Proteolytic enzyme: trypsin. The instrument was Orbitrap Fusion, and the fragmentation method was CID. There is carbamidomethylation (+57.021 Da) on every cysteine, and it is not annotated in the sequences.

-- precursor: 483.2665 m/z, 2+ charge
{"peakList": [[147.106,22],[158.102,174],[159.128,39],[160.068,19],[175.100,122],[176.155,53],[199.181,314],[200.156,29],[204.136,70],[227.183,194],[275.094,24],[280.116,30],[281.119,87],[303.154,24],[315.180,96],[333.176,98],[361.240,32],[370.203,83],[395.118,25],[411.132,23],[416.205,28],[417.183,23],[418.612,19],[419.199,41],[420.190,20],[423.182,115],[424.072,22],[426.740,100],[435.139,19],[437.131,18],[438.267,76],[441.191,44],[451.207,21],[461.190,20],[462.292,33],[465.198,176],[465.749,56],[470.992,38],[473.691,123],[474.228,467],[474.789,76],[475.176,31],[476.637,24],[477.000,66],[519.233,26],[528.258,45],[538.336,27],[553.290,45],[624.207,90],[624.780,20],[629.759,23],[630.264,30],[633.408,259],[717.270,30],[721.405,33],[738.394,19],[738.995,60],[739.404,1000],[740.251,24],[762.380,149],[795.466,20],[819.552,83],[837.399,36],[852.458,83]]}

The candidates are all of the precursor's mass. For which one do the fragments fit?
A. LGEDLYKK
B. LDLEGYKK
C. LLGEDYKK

Choice C (LLGEDYKK). Matching b and y ions: 4 for A, 4 for B and 6 for C.

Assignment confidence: almost certain
Ions assigned:
199.181 → a(2)
227.183 → b(2)
426.740 → y(7)++
438.267 → y(3)
528.258 → b(5)
553.290 → y(4)
852.458 → y(7)